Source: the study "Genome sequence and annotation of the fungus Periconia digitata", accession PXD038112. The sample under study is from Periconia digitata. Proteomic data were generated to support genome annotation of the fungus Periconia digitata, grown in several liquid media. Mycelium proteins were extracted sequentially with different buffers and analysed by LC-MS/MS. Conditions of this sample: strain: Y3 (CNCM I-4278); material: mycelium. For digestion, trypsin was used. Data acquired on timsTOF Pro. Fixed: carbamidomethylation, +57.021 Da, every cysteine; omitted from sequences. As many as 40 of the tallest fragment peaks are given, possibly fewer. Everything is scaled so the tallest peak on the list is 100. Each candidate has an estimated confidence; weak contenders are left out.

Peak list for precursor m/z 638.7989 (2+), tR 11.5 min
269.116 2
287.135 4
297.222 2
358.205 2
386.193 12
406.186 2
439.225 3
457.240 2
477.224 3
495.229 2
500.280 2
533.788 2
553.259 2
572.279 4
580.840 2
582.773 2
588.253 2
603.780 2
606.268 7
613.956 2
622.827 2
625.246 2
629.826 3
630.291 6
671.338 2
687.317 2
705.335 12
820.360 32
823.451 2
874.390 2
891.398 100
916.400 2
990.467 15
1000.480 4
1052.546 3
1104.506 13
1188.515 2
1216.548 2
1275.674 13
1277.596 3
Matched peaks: 406.186 -> y4; 477.224 -> y5; 606.268 -> y6; 705.335 -> y7; 820.360 -> y8; 891.398 -> y9; 990.467 -> y10; 1104.506 -> y11; 287.135 -> b3; 457.240 -> b5; 671.338 -> b7; 588.253 -> y6-H2O; 687.317 -> y7-H2O; 1188.515 -> y12-NH3; 439.225 -> b5-H2O; 630.291 -> prec-NH3++
Matches:
- ATNVADVEASGDK, 99%
Mods: none
Formula: C51H85N15O23
Calculated mass: 1275.5943 Da
Precursor error: -8.6 ppm
Share of listed intensity explained: 74%
From protein: Clathrin heavy chain (PDIGIT_LOCUS14676, A0A9W4XRF2)
Location: 1202-1214
Taxon: Periconia digitata
Neutral mass: 1275.583 Da